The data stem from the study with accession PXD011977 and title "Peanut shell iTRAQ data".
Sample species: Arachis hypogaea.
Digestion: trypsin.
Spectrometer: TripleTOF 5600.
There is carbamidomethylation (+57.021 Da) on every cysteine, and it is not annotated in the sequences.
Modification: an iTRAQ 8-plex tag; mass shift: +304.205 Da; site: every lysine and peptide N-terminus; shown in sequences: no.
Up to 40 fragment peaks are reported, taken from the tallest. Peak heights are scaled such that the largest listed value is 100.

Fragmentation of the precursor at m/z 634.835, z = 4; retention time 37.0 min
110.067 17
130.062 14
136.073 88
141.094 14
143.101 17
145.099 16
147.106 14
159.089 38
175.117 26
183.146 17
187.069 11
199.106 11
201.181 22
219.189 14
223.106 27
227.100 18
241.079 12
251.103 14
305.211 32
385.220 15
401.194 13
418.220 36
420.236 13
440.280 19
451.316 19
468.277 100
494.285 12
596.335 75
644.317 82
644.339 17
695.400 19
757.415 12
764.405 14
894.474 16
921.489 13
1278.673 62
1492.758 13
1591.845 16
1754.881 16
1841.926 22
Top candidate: YQVSYVVDLRDHLPEWGR (confidence 0.99)
Bond coverage: 11 of 17 | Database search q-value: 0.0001 | Protein match: Legume lectin domain-containing protein (Ahy_A09g041438, A0A445BCR7) | Residues: 224-241 | Taxon: Arachis hypogaea | Measured neutral mass: 2535.311 Da | Residues whose order the peaks leave open: V7-D8, L9-D11, H12-L13, P14-E15, W16-G17
Peak assignments: {"468.28": "b1", "644.32": "y5", "596.34": "b2", "1278.67": "y10", "159.09": "imm. W", "418.22": "y3", "305.21": "whole tag", "223.11": "internal-SY-CO", "175.12": "y1", "1841.93": "y15", "440.28": "a1", "695.40": "b3", "227.10": "internal-PE", "1591.85": "y13", "894.47": "y7", "1754.88": "y14", "385.22": "internal-DLR", "251.10": "internal-SY", "401.19": "y3-NH3", "1492.76": "y12", "199.11": "internal-PE-CO"}